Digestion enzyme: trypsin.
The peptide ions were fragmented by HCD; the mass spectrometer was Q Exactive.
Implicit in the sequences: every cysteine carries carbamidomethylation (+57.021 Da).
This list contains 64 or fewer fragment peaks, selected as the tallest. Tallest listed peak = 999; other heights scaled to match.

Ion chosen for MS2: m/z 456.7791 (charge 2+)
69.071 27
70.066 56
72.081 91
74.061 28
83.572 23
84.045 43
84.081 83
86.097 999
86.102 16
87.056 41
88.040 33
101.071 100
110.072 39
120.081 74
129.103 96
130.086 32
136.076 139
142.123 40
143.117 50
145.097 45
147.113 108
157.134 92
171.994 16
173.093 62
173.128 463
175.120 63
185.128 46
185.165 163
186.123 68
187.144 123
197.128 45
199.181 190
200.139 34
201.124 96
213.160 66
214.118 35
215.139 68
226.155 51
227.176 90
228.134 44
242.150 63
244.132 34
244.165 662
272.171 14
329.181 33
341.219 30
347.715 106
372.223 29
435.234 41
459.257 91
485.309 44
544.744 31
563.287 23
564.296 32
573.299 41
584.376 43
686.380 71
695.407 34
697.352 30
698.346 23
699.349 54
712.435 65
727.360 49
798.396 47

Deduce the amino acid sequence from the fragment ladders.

A neutral mass of 911.544 Da follows from the precursor at m/z 456.7791 with charge 2+.

Reading the y ions from the C-terminus, with water plus a proton (19.018) as the start:
y1 147.113: +128.095 = K
y2 244.165: +97.052 = P
y3 372.223: +128.058 = Q
y4 485.309: +113.086 = L/I
y5 584.376: +99.067 = V
y6 712.435: +128.059 = Q
Difference between MH+ and the last y ion: 200.12 = possibly L/I + S, or T + V (order not shown)

b series, read from the N-terminus, beginning at a proton (1.007):
b2 201.124: +200.117 = possibly L/I + S, or T + V (order not shown)
b3 329.181: +128.057 = Q

Sequence with mass gaps: [200.117]QVLQPK. L stands for leucine or isoleucine, which have the same mass.

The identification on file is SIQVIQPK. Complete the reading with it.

200.117 = SI (calculated 200.116)
Total: 911.544 Da calculated, 911.544 Da from the precursor.

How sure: very high, 99%
Labelled peaks: immonium P (70.066) | immonium V (72.081) | immonium Q-NH3 (84.045) | immonium K-NH3 (84.081) | immonium L/I (86.097) | immonium Q (101.071) | y(1)-H2O+ (129.103) | y(1)-NH3+ (130.086) | y(1)+ (147.113) | a(2)+ (173.128) | int VI-CO (185.165) | int QV-CO (200.139) | b(2)+ (201.124) | int VI (213.160) | y(2)-H2O+ (226.155) | int QV (228.134) | int IQ (242.150) | y(2)+ (244.165) | b(3)+ (329.181) | int IQV (341.219) | y(3)+ (372.223) | y(4)+ (485.309) | y(5)+ (584.376) | y(6)-NH3+ (695.407) | y(6)+ (712.435)